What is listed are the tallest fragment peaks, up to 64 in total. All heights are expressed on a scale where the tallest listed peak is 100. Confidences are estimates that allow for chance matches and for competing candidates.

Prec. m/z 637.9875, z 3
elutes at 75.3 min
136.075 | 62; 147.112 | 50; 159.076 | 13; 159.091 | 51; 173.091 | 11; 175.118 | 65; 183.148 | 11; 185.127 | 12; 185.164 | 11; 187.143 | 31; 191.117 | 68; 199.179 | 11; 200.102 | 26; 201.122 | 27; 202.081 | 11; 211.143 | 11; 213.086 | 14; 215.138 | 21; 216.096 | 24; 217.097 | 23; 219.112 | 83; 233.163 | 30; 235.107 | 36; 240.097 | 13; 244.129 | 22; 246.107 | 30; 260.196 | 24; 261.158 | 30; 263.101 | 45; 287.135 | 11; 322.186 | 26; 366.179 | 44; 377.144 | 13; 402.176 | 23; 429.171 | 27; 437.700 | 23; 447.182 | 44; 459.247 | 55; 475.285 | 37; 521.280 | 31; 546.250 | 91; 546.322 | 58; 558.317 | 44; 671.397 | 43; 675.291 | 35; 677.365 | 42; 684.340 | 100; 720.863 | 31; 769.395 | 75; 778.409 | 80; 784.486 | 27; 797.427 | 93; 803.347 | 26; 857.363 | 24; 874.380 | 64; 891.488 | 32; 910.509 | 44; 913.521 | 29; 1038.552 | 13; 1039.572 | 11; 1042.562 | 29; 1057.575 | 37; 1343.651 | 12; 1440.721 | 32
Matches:
- (+57.02)-TSSNVEQAFLTMASQIK 85%
Modifications: carbamidomethylation on the N-terminus; Elemental formula: C81H134N22O29S; Calculated monoisotopic mass: 1910.9408 Da; Precursor error: -0.1 ppm; Backbone bonds with an ion: 14 of 16; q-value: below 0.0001; Measured neutral mass: 1910.941 Da
Peak annotations: 147.11 -> y1+, 159.08 -> b1+, 246.11 -> b2+, 260.20 -> y2+, 287.14 -> int. ASQ, 429.17 -> b4-H2O+, 447.18 -> b4+, 475.29 -> y4+, 546.25 -> b5+, 546.32 -> y5+, 675.29 -> b6+, 677.37 -> y6+, 778.41 -> y7+, 803.35 -> b7+, 857.36 -> b8-NH3+, 874.38 -> b8+, 891.49 -> y8+, 1038.55 -> y9+

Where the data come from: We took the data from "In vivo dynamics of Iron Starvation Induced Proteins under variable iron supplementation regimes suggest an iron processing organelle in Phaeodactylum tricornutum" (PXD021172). In terms of species, the sample is from Phaeodactylum tricornutum. Proteins were proteolysed with trypsin. Instrument = Q Exactive Plus.